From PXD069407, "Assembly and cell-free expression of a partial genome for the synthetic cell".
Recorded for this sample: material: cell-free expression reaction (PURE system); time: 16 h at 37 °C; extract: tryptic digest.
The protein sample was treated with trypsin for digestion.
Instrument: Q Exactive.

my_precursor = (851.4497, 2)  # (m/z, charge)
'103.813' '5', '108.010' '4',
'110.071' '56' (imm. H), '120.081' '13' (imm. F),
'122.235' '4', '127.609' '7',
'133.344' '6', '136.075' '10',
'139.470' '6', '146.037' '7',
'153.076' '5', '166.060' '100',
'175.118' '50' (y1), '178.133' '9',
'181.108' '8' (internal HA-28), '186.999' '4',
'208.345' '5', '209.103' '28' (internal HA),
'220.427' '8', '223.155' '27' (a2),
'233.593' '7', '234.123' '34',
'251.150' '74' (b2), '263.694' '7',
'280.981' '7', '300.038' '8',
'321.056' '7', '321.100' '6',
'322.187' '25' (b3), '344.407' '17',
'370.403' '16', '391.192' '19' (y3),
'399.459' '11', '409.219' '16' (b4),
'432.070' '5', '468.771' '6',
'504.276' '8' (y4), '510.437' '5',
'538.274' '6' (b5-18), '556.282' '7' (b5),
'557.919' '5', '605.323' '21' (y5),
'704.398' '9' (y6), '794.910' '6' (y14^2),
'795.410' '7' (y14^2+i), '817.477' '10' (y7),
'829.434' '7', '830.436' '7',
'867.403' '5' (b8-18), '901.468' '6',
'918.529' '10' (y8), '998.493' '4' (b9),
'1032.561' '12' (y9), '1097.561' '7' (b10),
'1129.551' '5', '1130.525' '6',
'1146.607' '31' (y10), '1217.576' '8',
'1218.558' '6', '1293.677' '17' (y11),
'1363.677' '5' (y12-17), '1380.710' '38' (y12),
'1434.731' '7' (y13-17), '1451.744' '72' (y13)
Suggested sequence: IHASFNNTIVTITDR
Confidence: 0.99
Alternative assignments: nothing close
Modifications: none | Mass error: +0.2 ppm | Bond coverage: 13 of 14 | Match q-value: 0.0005 | Termini: one end was not made by the enzyme | Order not shown by the fragments: T13-D14